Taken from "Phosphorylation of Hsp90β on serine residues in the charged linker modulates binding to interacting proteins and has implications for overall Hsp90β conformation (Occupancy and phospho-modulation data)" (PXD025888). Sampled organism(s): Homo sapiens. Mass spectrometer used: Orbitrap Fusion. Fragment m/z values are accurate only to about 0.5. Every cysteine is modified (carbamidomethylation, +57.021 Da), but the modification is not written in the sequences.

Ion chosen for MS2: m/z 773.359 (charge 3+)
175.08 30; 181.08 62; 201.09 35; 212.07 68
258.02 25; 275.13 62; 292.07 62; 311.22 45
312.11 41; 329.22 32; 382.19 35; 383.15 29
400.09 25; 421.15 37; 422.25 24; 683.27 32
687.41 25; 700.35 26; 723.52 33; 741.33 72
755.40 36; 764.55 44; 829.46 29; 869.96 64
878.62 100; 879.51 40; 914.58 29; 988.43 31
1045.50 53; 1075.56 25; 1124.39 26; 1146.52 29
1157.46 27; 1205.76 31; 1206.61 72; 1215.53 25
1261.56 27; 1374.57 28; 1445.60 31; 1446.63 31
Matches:
1. AETACFREERDVLVKGDS[+79.9663]R, 50%
2. AET[+79.9663]ACFREERDVLVKGDSR, 40%
The doubt is over which residue is modified.
Protein's organism: Homo sapiens
Ions assigned, taking the likeliest candidate: y6+ = 741.33; b2+ = 201.09; b11++ = 683.27; y1+ = 175.08; y18++ = 1124.39; y4++ or b5-H2O++ = 258.02